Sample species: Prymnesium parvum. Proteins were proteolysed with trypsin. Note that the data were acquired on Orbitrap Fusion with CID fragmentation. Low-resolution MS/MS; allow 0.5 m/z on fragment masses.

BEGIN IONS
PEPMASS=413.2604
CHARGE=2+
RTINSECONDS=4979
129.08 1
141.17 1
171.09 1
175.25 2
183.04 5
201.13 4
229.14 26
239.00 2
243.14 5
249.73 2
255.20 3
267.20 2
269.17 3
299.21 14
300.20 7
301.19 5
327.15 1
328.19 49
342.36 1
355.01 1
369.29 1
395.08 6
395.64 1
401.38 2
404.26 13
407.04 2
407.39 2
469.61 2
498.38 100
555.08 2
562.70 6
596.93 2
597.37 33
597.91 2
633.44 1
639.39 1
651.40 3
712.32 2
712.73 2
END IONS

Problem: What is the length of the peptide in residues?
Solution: A total of 7 residues.

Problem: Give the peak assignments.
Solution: {"401.38": "y3", "498.38": "y4", "597.37": "y5", "299.21": "y5++", "712.32": "y6", "229.14": "b2", "328.19": "b3", "651.40": "b6", "201.13": "a2", "404.26": "precursor-H2O++"}

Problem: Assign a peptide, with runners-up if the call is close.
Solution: LDVPLLR
Estimated confidence: 0.98
Close rivals: n/a

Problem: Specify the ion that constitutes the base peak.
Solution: m/z 498.38 is identified as y4, representing the last 4 residues (PLLR), charge 1+.

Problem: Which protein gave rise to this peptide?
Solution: NADH dehydrogenase subunit 11 (AB1Y20_017134, A0AB34ICG3), residues 330 to 336.

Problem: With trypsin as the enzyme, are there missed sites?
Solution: The peptide contains none.